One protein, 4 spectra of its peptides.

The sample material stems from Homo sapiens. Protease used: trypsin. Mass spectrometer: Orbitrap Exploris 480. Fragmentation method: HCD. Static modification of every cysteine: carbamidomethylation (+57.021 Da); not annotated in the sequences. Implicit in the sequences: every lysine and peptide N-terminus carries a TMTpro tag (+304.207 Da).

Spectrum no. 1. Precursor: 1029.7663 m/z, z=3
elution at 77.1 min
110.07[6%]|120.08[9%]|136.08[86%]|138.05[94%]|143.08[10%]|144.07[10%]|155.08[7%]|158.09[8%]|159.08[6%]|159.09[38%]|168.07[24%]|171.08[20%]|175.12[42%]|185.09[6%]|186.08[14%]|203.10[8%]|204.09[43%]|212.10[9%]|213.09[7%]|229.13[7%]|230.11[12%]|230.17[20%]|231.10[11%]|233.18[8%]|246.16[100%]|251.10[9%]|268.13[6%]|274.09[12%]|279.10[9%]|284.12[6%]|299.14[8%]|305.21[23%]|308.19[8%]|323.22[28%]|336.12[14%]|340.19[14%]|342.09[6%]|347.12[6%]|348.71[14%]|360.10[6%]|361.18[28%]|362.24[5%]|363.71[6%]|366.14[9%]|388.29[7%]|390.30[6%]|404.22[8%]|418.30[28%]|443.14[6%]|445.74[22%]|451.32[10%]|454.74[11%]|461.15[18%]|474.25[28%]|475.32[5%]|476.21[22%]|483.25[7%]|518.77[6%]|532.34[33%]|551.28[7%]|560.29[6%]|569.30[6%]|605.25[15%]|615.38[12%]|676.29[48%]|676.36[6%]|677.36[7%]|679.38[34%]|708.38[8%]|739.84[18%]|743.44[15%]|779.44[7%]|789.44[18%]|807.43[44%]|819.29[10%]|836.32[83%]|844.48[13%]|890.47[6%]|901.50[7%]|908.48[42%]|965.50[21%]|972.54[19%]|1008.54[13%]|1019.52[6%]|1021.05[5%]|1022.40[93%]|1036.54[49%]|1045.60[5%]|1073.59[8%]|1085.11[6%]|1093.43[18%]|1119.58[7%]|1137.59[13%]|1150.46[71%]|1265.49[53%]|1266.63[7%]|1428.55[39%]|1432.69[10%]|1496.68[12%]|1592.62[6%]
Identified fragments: 175.12 = y1; 246.16 = y2; 361.18 = y3; 476.21 = y4; 605.25 = y5; 676.29 = y6; 836.32 = y7; 1022.40 = y8; 1093.43 = y9; 1150.46 = y10; 1265.49 = y11; 1428.55 = y12; 418.30 = b1; 532.34 = b2; 679.38 = b3; 807.43 = b4; 908.48 = b5; 965.50 = b6; 1036.54 = b7; 1137.59 = b8; 1266.63 = b9; 1496.68 = b11; 158.09 = y1-NH3; 229.13 = y2-NH3; 819.29 = y7-NH3; 615.38 = b3-CH4SO; 743.44 = b4-CH4SO; 844.48 = b5-CH4SO; 890.47 = b5-H2O; 901.50 = b6-CH4SO; 972.54 = b7-CH4SO; 1019.52 = b7-NH3; 1073.59 = b8-CH4SO; 1119.58 = b8-H2O; 1432.69 = b11-CH4SO; 390.30 = a1; 779.44 = a4; 1008.54 = a7; 159.08 = int. TG; 203.10 = int. TE-CO; 212.10 = int. QT-H2O; 213.09 = int. TE-H2O; 230.11 = int. QT; 231.10 = int. TE; 251.10 = int. DY-CO; 279.10 = int. DY; 336.12 = int. YDG; 342.09 = int. EDD-H2O; 347.12 = int. WC; 360.10 = int. EDD; 461.15 = int. TEDD; 136.08 = imm Y; 159.09 = imm W; 305.21 = cleaved tag
Best hit: LNM(+15.99)QTGATEDDYYDGAWCAEDDAR, almost certain

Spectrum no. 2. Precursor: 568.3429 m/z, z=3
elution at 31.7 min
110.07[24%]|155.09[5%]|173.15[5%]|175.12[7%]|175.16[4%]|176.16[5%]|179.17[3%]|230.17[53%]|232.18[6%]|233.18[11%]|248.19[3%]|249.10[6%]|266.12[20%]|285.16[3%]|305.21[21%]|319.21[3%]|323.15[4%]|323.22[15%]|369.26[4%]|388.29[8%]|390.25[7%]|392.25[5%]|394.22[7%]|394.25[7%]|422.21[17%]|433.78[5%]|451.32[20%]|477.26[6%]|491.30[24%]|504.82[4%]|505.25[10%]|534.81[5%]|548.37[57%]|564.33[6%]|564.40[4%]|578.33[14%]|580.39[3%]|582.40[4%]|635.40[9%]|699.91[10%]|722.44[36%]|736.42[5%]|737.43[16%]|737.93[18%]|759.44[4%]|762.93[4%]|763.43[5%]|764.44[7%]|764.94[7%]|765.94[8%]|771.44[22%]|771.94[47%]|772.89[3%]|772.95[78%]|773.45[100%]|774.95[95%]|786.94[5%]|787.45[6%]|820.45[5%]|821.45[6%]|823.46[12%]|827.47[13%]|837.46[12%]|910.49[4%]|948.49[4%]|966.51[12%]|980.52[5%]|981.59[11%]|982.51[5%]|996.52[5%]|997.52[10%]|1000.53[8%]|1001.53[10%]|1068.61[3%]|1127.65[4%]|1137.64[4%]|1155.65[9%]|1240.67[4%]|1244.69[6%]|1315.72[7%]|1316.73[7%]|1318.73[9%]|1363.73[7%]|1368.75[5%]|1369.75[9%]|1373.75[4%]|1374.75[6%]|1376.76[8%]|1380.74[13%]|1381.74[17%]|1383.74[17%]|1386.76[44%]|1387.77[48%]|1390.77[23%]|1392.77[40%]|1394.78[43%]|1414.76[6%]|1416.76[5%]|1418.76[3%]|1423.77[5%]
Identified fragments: 451.32 = y1; 548.37 = y2; 635.40 = y3; 722.44 = y4; 837.46 = y5; 966.51 = y6; 369.26 = b1^2; 433.78 = b2^2; 981.59 = b3; 491.30 = b3^2; 1068.61 = b4; 534.81 = b4^2; 1155.65 = b5; 578.33 = b5^2; 948.49 = y6-H2O; 1137.64 = b5-H2O; 1127.65 = a5; 305.21 = cleaved tag
Best hit: KEDSSPK, almost certain

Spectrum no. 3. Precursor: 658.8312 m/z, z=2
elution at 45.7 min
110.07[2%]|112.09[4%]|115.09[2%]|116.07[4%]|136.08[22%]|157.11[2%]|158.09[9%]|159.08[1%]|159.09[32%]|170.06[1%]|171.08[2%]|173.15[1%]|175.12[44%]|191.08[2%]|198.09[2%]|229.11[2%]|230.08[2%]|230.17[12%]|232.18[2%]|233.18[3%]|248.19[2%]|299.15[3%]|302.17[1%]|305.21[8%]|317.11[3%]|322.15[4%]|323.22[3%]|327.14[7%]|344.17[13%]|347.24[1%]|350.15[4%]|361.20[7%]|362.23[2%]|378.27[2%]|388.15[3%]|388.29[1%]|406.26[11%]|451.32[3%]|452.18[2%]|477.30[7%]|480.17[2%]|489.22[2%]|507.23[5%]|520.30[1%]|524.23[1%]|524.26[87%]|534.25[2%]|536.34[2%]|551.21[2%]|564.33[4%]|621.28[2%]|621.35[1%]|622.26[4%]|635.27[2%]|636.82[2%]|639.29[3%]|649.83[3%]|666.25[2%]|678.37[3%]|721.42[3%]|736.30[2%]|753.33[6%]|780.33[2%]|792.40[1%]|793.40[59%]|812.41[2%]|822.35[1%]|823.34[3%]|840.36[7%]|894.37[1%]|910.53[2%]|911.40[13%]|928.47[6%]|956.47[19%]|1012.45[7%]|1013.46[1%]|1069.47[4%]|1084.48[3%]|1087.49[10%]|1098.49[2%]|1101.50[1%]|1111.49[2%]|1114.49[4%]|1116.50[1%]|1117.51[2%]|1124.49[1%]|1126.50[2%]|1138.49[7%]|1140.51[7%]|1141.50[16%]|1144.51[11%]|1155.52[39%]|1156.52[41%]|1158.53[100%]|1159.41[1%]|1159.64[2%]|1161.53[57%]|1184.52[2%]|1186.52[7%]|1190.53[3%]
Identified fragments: 175.12 = y1; 361.20 = y2; 524.26 = y3; 639.29 = y4; 753.33 = y6; 840.36 = y7; 911.40 = y8; 406.26 = b1; 477.30 = b2; 564.33 = b3; 621.35 = b4; 678.37 = b5; 793.40 = b6; 956.47 = b7; 157.11 = y1-H2O; 158.09 = y1-NH3; 344.17 = y2-NH3; 507.23 = y3-NH3; 621.28 = y4-H2O; 622.26 = y4-NH3; 736.30 = y6-NH3; 822.35 = y7-H2O; 823.34 = y7-NH3; 894.37 = y8-NH3; 378.27 = a1; 536.34 = a3; 928.47 = a7; 649.83 = prec-H2O^2; 159.08 = int. AS; 230.08 = int. GGD; 317.11 = int. SGGD; 322.15 = int. YW-CO; 350.15 = int. YW; 112.09 = imm R-NH3; 136.08 = imm Y; 159.09 = imm W; 305.21 = cleaved tag
Best hit: TASGGDYWR, almost certain

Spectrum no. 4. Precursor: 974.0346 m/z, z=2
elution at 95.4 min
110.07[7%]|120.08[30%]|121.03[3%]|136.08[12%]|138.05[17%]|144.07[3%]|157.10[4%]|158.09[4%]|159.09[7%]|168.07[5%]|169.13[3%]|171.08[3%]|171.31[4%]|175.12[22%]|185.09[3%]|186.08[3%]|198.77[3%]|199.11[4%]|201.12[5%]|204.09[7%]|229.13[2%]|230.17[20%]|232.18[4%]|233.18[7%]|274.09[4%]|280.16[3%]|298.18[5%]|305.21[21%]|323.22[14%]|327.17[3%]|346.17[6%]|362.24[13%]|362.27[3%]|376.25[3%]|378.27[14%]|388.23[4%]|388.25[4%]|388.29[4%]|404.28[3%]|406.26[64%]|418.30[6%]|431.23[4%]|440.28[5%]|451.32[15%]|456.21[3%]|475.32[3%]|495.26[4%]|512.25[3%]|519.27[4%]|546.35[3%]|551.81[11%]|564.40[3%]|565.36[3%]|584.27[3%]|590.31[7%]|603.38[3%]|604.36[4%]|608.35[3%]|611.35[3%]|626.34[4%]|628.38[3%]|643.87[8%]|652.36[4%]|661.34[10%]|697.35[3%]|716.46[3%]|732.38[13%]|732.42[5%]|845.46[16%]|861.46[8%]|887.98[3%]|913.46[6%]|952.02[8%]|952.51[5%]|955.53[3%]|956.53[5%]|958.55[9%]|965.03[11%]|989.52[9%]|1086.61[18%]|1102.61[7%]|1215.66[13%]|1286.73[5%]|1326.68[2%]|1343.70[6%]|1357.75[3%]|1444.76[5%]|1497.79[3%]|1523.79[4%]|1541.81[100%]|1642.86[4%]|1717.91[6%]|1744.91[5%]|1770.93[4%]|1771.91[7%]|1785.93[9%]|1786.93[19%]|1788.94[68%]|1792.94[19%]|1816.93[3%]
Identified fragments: 175.12 = y1; 388.23 = y4; 519.27 = y5; 590.31 = y6; 661.34 = y7; 732.38 = y8; 845.46 = y9; 958.55 = y10; 1086.61 = y11; 1215.66 = y12; 1343.70 = y13; 1444.76 = y14; 1541.81 = y15; 406.26 = b1; 604.36 = b3; 732.42 = b4; 861.46 = b5; 989.52 = b6; 1102.61 = b7; 1286.73 = b9; 1357.75 = b10; 158.09 = y1-NH3; 229.13 = y2-NH3; 1326.68 = y13-NH3; 1523.79 = y15-H2O; 378.27 = a1; 475.32 = a2; 965.03 = prec-H2O^2; 199.11 = int. PT; 327.17 = int. PTQ; 456.21 = int. PTQE; 584.27 = int. PTQEQ; 697.35 = int. PTQEQL; 305.21 = cleaved tag
Best hit: TPTQEQLLAAAMAAAR, almost certain

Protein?
Adipocyte enhancer-binding protein 1 (AEBP1, Q8IUX7).

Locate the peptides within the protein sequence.
KEDSSPK (344-350), LNMQTGATEDDYYDGAWCAEDDAR (417-440), TPTQEQLLAAAMAAAR (778-793), TASGGDYWR (936-944).

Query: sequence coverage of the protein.
That is 56 of 1158 residues, so 5%.